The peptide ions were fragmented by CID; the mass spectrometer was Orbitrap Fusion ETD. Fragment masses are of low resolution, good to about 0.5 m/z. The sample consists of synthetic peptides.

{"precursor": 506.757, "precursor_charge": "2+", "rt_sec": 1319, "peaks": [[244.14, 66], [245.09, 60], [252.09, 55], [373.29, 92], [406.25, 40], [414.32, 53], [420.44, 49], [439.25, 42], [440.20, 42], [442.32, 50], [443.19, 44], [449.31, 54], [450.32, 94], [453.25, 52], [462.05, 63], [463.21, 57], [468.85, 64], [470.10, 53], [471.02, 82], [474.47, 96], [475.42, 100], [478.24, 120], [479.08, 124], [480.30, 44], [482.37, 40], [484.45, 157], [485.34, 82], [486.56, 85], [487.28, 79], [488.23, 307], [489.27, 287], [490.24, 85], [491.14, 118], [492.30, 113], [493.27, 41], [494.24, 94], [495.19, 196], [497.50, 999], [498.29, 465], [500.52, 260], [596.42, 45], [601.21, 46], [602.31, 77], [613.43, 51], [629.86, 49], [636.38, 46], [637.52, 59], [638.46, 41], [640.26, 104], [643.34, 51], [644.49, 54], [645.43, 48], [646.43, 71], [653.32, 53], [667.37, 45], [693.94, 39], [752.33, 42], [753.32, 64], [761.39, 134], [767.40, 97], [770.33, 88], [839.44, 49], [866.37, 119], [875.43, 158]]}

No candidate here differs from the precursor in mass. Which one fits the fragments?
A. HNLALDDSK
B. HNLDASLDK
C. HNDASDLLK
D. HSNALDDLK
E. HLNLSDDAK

Result: C, HNDASDLLK. Match counts for b and y ions: 4 for A, 7 for B, 10 for C, 5 for D and 3 for E.

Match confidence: almost certain
Ion assignments:
- precursor-H2O²⁺, 497.50
- y4, 488.23
- y8, 875.43
- y7, 761.39
- b8, 866.37
- b6, 640.26
- y3, 373.29
- y6, 646.43
- b7, 753.32
- b2, 252.09